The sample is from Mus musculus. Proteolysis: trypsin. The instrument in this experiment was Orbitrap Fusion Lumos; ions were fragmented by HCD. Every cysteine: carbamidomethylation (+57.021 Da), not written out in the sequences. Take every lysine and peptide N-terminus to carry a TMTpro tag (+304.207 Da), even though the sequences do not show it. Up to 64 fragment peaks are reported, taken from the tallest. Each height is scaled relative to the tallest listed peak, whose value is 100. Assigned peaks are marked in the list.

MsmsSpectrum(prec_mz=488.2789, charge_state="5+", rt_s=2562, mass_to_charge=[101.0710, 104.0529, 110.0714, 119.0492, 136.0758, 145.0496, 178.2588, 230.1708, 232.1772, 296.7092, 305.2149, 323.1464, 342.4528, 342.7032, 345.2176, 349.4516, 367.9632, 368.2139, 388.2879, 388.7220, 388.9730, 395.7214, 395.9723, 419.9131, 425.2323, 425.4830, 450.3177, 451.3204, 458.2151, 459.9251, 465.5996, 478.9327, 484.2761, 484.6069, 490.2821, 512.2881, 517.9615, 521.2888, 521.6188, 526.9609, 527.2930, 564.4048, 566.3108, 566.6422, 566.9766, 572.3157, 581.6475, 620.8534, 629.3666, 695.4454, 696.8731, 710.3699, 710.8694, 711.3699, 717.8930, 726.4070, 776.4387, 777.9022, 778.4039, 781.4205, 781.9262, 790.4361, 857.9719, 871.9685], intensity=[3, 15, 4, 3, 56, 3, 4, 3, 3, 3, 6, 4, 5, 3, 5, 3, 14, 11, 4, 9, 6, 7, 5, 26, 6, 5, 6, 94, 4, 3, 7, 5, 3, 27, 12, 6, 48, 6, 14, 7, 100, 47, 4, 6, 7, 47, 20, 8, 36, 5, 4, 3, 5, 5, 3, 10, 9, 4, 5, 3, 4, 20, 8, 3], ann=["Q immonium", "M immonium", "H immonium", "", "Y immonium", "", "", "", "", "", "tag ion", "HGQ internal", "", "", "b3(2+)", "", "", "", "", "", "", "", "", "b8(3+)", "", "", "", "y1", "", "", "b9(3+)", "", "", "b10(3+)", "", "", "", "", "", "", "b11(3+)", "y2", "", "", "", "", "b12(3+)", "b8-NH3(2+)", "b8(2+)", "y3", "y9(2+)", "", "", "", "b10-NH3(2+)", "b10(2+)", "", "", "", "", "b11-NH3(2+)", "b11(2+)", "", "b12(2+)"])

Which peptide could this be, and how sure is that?
#1 IRDSLRPDHGQYMIK (99%)

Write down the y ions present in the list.
y1, y2, y3 and y9.